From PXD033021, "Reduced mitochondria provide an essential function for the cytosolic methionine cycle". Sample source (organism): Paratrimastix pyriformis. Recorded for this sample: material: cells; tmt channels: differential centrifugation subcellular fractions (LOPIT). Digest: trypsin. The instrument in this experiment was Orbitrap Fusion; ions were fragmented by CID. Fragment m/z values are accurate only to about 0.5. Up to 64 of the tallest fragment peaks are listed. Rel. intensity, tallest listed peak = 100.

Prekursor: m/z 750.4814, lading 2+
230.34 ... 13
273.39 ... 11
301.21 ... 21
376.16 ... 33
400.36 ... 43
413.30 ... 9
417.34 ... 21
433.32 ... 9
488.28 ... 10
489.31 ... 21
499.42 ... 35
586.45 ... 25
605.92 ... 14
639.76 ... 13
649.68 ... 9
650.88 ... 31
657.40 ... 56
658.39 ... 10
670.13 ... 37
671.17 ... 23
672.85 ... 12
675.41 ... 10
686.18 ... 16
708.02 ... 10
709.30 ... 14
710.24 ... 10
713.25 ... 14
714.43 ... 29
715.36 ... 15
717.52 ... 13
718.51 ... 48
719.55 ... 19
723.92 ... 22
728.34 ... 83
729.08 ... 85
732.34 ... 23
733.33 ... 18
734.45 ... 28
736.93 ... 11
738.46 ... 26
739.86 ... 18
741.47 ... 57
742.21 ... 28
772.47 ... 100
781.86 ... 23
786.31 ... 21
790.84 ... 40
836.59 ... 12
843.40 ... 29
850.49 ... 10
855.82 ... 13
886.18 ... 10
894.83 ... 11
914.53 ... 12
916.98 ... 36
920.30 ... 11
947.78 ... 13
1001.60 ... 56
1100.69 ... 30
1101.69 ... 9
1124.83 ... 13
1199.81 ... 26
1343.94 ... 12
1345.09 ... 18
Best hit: [+229.1629]-AVVSAAPSVLK[+229.1629]
Probability correct: 99%
Modified residues: a TMT 6/10/11-plex tag on the N-terminus and a TMT 6/10/11-plex tag on K11
Elemental formula: C63[13C]8H124N14[15N]2O18
Error: -0.4 ppm
Matched intensity: 44%
Backbone bonds with an ion: 9 of 10
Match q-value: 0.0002
Source protein: F-box domain-containing protein (PAPYR_6359, A0ABQ8UJT2)
Protein's organism: Paratrimastix pyriformis
Peak assignments: [(772.47, "y5"), (728.34, "b6"), (741.47, "precursor-H2O(2+)"), (1001.60, "y8"), (657.40, "b5"), (400.36, "b2"), (499.42, "b3"), (376.16, "y1"), (1100.69, "y9"), (843.40, "y6"), (1199.81, "y10"), (586.45, "b4"), (489.31, "y2"), (301.21, "b1"), (1124.83, "b10"), (914.53, "y7"), (273.39, "a1"), (675.41, "y4"), (658.39, "b5 13C"), (1101.69, "y9 13C")]